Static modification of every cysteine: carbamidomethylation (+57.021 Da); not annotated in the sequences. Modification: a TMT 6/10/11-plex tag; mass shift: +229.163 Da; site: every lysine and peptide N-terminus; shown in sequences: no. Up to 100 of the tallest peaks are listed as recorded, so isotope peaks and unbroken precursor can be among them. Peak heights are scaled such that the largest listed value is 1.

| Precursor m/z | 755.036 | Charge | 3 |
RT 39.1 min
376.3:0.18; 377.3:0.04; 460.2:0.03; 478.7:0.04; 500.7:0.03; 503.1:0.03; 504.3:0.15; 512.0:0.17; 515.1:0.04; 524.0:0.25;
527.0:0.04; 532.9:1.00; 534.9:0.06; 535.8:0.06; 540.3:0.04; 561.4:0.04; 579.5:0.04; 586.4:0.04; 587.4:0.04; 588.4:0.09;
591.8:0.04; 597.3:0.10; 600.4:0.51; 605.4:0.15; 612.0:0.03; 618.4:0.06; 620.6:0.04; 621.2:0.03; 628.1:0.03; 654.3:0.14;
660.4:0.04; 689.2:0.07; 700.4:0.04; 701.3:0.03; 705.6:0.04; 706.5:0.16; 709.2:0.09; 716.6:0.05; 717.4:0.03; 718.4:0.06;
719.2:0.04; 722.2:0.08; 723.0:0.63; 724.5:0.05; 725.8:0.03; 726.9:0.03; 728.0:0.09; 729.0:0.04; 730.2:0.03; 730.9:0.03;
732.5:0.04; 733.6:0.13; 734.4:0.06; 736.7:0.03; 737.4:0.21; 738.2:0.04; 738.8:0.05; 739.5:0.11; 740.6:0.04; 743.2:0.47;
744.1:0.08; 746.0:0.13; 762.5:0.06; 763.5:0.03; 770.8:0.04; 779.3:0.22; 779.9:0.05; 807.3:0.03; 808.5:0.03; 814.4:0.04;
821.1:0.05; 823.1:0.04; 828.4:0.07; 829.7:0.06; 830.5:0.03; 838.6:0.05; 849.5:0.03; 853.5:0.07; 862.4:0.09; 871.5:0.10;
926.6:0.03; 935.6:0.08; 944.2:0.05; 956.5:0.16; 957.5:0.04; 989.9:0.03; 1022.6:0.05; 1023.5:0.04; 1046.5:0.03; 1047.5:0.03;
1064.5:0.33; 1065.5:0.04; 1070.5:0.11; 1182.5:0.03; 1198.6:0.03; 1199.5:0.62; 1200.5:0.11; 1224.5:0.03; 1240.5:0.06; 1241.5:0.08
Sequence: FYCQQNEPNM(ox)TTQK (firm)
Elemental formula: C91[13C]8H153N23[15N]2O31S2
Monoisotopic mass: 2262.0815 Da
Intensity explained: 50%
Cleavages seen: 11 of 13
Measured neutral mass: 2262.086 Da
Labelled peaks: 376.3 [y1 +K]; 504.3 [y2 +Q]; 605.4 [y3 +T]; 706.5 [y4 +T]; 853.5 [y5 +M(ox)]; 1064.5 [y7 +PN]; 532.9 [y7++]; 597.3 [y8++ +E]; 654.3 [y9++ +N]; 718.4 [y10++ +Q]; 862.4 [y12++ +CQ]; 540.3 [b2 +FY]; 700.4 [b3 +C]; 828.4 [b4 +Q]; 956.5 [b5 +Q]; 1070.5 [b6 +N]; 1199.5 [b7 +E]; 600.4 [b7++]; 779.3 [b10++ +PNM(ox)]; 524.0 [y7-H2O++]; 871.5 [b12-H2O++]; 588.4 [y8-H2O++ or y3-NH3]; 957.5 [b5 13C]; 1065.5 [y7 13C]; 1200.5 [b7 13C]

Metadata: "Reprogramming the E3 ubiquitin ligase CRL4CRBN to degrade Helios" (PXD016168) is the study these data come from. The sample under study is from Homo sapiens. Sample details: run type: fraction series; strain: Jurkat; material: cells; health: T-cell acute lymphoblastic leukemia cell line; time: 4 hours; tmt channels: vehicle (DMSO) x3, ALV1 1 µM, ALV2 1 µM; fraction: 3. Digested with trypsin. Measured on Orbitrap Fusion Lumos (CID). The fragment scans are low resolution (about ±0.5 m/z).